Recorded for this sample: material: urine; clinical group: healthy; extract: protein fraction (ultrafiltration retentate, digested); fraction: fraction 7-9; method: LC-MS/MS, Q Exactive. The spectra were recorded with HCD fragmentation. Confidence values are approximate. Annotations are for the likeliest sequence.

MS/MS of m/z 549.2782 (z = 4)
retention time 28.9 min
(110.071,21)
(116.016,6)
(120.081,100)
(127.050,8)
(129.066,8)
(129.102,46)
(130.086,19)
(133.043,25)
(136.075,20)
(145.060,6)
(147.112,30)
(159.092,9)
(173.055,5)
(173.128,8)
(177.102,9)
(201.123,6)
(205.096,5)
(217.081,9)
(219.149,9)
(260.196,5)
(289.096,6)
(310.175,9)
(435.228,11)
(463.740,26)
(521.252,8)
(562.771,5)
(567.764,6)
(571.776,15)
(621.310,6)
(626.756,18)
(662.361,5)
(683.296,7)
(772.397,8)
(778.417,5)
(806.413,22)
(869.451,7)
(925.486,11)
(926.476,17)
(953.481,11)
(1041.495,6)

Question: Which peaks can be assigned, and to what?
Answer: 120.081 -> immonium F | 127.050 -> int(GS-H2O) | 129.102 -> y1-H2O | 130.086 -> y1-NH3 | 136.075 -> immonium Y | 145.060 -> int(GS) | 147.112 -> y1 | 173.055 -> int(DG) | 173.128 -> int(VT-CO) | 177.102 -> int(GF-CO) | 201.123 -> int(VT) | 205.096 -> int(GF) | 217.081 -> int(TD) | 310.175 -> y2 | 435.228 -> y7 2+ | 463.740 -> y8 2+ | 521.252 -> y9 2+ | 562.771 -> y10-H2O 2+ | 571.776 -> y10 2+ | 621.310 -> y11 2+ | 662.361 -> b6 | 772.397 -> y6 | 778.417 -> a8 | 806.413 -> b8 | 869.451 -> y7 | 925.486 -> a9 | 926.476 -> y8 | 953.481 -> b9 | 1041.495 -> y9

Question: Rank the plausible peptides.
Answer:
  FRLTGSSGFVTDGPGNYKYK, 0.99

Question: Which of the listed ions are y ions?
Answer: y1, y2, y6, y7, y8, y9, y10 and y11.